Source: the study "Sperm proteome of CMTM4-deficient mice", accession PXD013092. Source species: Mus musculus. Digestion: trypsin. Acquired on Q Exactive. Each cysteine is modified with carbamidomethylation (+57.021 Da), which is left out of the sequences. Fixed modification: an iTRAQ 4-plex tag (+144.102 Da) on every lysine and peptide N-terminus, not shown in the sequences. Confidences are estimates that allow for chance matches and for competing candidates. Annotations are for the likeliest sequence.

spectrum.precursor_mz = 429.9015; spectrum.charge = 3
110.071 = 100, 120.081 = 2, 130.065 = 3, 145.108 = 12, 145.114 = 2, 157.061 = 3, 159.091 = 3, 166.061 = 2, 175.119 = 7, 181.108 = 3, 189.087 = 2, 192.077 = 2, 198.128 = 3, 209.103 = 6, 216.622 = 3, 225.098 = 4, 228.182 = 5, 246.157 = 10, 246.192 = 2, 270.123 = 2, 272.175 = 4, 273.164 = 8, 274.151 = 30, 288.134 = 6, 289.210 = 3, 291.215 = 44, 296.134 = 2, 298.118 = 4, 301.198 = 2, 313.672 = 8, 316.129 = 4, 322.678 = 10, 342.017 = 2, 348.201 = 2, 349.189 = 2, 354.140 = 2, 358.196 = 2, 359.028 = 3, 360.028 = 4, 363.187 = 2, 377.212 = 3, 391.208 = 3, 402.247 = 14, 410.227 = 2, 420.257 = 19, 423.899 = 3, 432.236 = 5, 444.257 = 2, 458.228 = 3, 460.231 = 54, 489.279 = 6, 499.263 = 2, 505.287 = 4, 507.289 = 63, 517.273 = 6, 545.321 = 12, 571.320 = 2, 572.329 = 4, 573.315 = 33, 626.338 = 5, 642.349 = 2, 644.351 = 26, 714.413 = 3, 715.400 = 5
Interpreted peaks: 291.215 y1 | 420.257 y2 | 507.289 y3 | 322.678 y4^2 | 358.196 y5^2 | 274.151 b1 | 460.231 b2 | 573.315 b3 | 644.351 b4 | 391.208 b5^2 | 402.247 y2-18 | 489.279 y3-18 | 313.672 y4-18^2 | 349.189 y5-18^2 | 499.263 y7-17^2 | 626.338 b4-18 | 246.157 a1 | 432.236 a2 | 545.321 a3 | 423.899 parent-18^3 | 181.108 int AH-28 | 209.103 int AH | 225.098 int HS | 296.134 int AHS | 354.140 int HSE | 110.071 Imm-H | 159.091 Imm-W | 145.108 whole tag
Proposed peptides:
#1 EWIAHSEK (confident, 99%)
Precursor error: -2.8 ppm; Bond coverage: 7 of 7; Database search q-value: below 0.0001; Source protein: Sperm acrosome-associated protein 9 (Spaca9, Q7TPM5); Residues: 150-157; Measured neutral mass: 1286.683 Da